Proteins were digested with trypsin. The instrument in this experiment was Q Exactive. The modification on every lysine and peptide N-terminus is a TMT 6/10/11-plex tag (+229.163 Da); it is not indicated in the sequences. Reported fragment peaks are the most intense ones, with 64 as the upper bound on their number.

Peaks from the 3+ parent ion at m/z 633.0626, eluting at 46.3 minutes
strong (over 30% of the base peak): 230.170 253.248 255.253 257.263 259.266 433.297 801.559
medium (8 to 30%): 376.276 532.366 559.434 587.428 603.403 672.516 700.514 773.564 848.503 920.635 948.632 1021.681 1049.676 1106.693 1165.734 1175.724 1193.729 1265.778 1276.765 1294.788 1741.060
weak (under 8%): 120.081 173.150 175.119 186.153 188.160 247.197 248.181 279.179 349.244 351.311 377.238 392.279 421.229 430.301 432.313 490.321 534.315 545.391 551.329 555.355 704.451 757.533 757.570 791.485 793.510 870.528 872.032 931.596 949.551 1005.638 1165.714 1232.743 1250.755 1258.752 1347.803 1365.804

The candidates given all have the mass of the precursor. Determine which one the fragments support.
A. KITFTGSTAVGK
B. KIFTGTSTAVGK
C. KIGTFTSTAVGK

Result: A, KITFTGSTAVGK.

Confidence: 0.99
Peak annotations: 120.08 F immonium, 230.17 whole tag, 376.28 y1, 392.28 b3-H2O++, 433.30 y2, 532.37 y3, 559.43 a1, 587.43 b1, 603.40 y4, 672.52 a2, 700.51 b2, 704.45 y5, 773.56 a3, 791.49 y6, 801.56 b3, 848.50 y7, 920.64 a4, 931.60 b4-NH3, 948.63 b4, 949.55 y8, 1021.68 a5, 1049.68 b5, 1106.69 b6, 1165.73 a7, 1175.72 b7-H2O, 1193.73 b7, 1276.77 b8-H2O, 1294.79 b8, 1347.80 b9-H2O, 1365.80 b9